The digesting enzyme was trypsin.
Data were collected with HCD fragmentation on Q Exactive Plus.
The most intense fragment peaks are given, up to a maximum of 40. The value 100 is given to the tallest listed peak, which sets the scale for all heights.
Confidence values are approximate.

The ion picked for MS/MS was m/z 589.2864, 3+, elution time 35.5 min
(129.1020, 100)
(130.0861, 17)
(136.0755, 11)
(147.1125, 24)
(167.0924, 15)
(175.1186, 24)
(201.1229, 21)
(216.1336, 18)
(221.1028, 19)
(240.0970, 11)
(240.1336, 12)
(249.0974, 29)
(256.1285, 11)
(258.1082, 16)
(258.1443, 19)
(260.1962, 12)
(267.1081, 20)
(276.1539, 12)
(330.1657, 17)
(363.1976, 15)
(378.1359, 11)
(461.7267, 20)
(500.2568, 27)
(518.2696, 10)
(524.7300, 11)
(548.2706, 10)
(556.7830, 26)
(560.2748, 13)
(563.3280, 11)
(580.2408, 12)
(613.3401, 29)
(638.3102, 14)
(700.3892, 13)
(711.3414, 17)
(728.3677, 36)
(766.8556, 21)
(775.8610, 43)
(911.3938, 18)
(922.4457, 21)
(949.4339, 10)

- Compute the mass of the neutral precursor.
  Mass (neutral) 1764.837 Da, computed as (m/z − 1.00728) × 3.

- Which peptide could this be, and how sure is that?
  SKEEQELH[Carbamidomethyl]DIHSTR 90%

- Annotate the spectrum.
  m/z 175.1186: y1+
m/z 216.1336: b2+
m/z 363.1976: y3+
m/z 461.7267: y7++
m/z 500.2568: y4+
m/z 518.2696: y8++
m/z 560.2748: y13+++
m/z 613.3401: y5+
m/z 638.3102: y10-NH3++
m/z 711.3414: y11++
m/z 728.3677: y6+
m/z 766.8556: y12-H2O++
m/z 775.8610: y12++
m/z 922.4457: y7+